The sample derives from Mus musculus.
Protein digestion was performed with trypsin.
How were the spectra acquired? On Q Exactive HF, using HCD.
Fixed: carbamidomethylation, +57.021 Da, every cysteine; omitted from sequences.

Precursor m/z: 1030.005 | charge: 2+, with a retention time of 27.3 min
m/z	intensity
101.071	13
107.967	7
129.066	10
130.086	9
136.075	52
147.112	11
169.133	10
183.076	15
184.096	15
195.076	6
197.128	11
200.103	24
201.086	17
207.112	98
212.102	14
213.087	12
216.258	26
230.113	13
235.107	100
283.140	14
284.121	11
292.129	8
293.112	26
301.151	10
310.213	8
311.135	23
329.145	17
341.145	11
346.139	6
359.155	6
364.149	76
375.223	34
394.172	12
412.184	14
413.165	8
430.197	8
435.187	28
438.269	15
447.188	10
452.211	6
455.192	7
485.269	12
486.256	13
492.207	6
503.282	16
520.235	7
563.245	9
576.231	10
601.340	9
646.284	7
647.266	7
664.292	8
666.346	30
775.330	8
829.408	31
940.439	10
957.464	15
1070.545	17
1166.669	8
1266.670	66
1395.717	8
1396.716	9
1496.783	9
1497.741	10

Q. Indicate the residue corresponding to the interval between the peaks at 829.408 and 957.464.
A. A residue mass of 128.059, that of glutamine (Q), matches the observed gap of 128.056.

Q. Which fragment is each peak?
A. Imm-Q = 101.071, y1-NH3 = 130.086, Imm-Y = 136.075, y1 = 147.112, internal PV-CO = 169.133, internal EA-H2O = 183.076, internal PV = 197.128, internal AQ = 200.103, internal EA = 201.086, a2 = 207.112, internal QT-H2O = 212.102, internal QT = 230.113, b2 = 235.107, internal AQT-H2O = 283.140, internal QY = 292.129, internal YE = 293.112, internal AQT = 301.151, internal PVL = 310.213, internal EAQ-H2O = 311.135, internal EAQ = 329.145, internal QTE-H2O = 341.145, b3-H2O = 346.139, internal QTE = 359.155, b3 = 364.149, y2 = 375.223, b4 = 435.187, internal PVLQ = 438.269, internal QYY = 455.192, y3-H2O = 485.269, y3-NH3 = 486.256, internal YEAQ = 492.207, y3 = 503.282, b5 = 563.245, b6-H2O = 646.284, b6-NH3 = 647.266, b6 = 664.292, y4 = 666.346, b7-H2O = 775.330, y5 = 829.408, y6-NH3 = 940.439, y6 = 957.464, y7 = 1070.545, y9 = 1266.670, y10 = 1395.717, y10 isotope = 1396.716

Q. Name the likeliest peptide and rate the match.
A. AYEAQTEPVLQYYQK[Succinyl]K
Confidence in the match: 0.99
Not ruled out: -